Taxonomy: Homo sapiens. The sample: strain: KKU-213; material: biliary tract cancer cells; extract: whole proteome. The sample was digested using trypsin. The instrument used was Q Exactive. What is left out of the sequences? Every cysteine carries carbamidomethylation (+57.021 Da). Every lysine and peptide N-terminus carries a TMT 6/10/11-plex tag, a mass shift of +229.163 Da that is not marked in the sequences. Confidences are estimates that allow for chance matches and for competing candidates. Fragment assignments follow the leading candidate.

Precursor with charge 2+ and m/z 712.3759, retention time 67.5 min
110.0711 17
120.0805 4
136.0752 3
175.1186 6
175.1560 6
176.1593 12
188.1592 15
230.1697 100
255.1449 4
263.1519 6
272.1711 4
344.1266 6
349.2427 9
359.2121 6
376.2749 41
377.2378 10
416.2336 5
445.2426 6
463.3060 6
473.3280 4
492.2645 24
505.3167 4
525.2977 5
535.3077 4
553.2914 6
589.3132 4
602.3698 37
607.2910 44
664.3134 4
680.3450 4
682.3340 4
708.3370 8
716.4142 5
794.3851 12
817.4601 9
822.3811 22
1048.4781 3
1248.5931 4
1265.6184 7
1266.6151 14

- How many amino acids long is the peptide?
  The peptide has 8 residues.

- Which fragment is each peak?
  {"376.2749": "y1", "505.3167": "y2", "602.3698": "y3", "716.4142": "y4", "817.4601": "y5", "377.2378": "b1", "492.2645": "b2", "607.2910": "b3", "708.3370": "b4", "822.3811": "b5", "1048.4781": "b7", "349.2427": "a1", "680.3450": "a4", "794.3851": "a5", "120.0805": "F immonium", "230.1697": "cleaved tag"}

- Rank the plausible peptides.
  FDDTNPEK
Reliability: 0.99
Next best: nothing close

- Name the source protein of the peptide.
  Glutamine--tRNA ligase (QARS1, P47897), residues 302 to 309; the same sequence is also encoded elsewhere (other genes: 1).